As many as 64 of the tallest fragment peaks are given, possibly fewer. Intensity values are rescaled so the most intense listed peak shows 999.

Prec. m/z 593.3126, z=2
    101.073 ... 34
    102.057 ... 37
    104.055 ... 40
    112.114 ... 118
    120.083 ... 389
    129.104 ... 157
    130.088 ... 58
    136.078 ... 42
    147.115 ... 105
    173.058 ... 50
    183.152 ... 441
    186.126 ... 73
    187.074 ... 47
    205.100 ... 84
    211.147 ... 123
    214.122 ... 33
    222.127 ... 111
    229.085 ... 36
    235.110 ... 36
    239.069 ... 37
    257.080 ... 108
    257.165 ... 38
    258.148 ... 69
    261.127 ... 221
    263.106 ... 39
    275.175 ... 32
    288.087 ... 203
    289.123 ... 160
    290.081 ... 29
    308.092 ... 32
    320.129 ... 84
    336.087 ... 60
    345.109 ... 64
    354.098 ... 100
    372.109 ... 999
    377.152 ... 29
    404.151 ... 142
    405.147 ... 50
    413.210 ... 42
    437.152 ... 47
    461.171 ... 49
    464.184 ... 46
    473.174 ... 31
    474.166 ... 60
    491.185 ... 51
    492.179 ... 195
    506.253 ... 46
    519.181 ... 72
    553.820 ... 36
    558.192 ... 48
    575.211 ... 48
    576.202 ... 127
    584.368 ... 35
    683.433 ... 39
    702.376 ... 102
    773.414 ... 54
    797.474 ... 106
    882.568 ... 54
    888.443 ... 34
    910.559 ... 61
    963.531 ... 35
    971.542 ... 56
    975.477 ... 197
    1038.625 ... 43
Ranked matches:
* (+26.02)-ALSDAPVTEEK 0.85
PTMs: an acetaldehyde adduct on the N-terminus
Monoisotopic mass: 1184.5925 Da
Precursor error: +15.3 ppm
Intensity explained: 24%
Bonds covered: 6 of 10
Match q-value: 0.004
From protein: 30S ribosomal protein S1 (rpfA, A0A1D2LUN4)
Position in protein: 343-353
Neutral mass: 1184.611 Da
Fragment matches: {"147.115": "y1", "506.253": "y4", "702.376": "y6", "773.414": "y7", "888.443": "y8", "975.477": "y9", "211.147": "b2", "413.210": "b4", "129.104": "y1-H2O", "130.088": "y1-NH3", "258.148": "y2-H2O", "183.152": "a2", "102.057": "immonium E"}

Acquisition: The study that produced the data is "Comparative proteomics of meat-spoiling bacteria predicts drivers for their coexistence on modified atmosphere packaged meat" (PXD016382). The sample: material: bacterial cells; medium: meat simulation medium; time: exponential growth phase. The protease used was trypsin. Tandem mass spectra were obtained on Q Exactive HF-X by means of HCD fragmentation.